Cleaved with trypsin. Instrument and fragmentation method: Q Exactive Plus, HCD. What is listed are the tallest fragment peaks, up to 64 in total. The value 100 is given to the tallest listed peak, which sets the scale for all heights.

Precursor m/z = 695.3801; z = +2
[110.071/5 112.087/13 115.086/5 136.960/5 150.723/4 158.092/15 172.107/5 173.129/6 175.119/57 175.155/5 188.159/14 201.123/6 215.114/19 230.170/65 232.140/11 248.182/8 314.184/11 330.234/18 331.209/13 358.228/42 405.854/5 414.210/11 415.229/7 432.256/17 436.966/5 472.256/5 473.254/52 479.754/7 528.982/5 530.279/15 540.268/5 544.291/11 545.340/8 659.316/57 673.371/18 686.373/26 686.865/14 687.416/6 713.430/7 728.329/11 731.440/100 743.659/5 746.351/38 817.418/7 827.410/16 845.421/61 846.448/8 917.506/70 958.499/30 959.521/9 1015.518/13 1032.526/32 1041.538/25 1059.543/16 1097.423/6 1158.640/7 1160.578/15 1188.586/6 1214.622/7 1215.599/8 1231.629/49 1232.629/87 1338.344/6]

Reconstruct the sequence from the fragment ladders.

Charge 2+ and m/z 695.3801 put the neutral mass of the precursor at 1388.746 Da.

y series read C-terminus first; origin at water plus a proton (19.018):
y1 175.119: +156.101 = R
y2 232.140: +57.021 = G
y3 331.209: +99.069 = V
y4 432.256: +101.047 = T
y5 545.340: +113.084 = L/I
y7 731.440: +186.100 = a gap (could be S + V, in either order)
y ion 917.506: +186.066 = a gap (could be W, or A + D, or E + G, in either order)
y ion 1032.526: +115.020 = D
Subtracting the last y ion from MH+: 357.23 = Q with the terminal +229.16

b-ion series, N-terminus onward, starting at 1.007 (a proton):
b1 358.228: +357.221 = Q with the terminal +229.16
b2 473.254: +115.026 = D
b3 544.291: +71.037 = A
b4 659.316: +115.025 = D
b5 746.351: +87.035 = S
b6 845.421: +99.070 = V
b7 958.499: +113.078 = L/I
b8 1059.543: +101.044 = T
Step from the last b ion to MH+ less water: 312.20 = a gap consistent with R + R

Answer: the peptide is (+229.16)-QDADSVITVGR, with calculated mass 1388.746 Da. These steps cannot tell L from I.

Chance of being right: 0.99
Interpreted peaks: 112.087 (imm(R-NH3)), 158.092 (y1-NH3+), 173.129 (internal-TV-CO), 175.119 (y1+), 201.123 (internal-TV), 215.114 (y2-NH3+), 230.170 (cleaved tag), 232.140 (y2+), 314.184 (y3-NH3+), 330.234 (a1+), 331.209 (y3+), 358.228 (b1+), 415.229 (y4-NH3+), 432.256 (y4+), 473.254 (b2+), 544.291 (b3+), 545.340 (y5+), 659.316 (b4+), 686.373 (p-H2O++), 686.865 (p-NH3++), 713.430 (y7-H2O+), 731.440 (y7+), 746.351 (b5+), 827.410 (b6-H2O+), 845.421 (b6+), 917.506 (y9+), 958.499 (b7+), 1032.526 (y10+), 1041.538 (b8-H2O+), 1059.543 (b8+)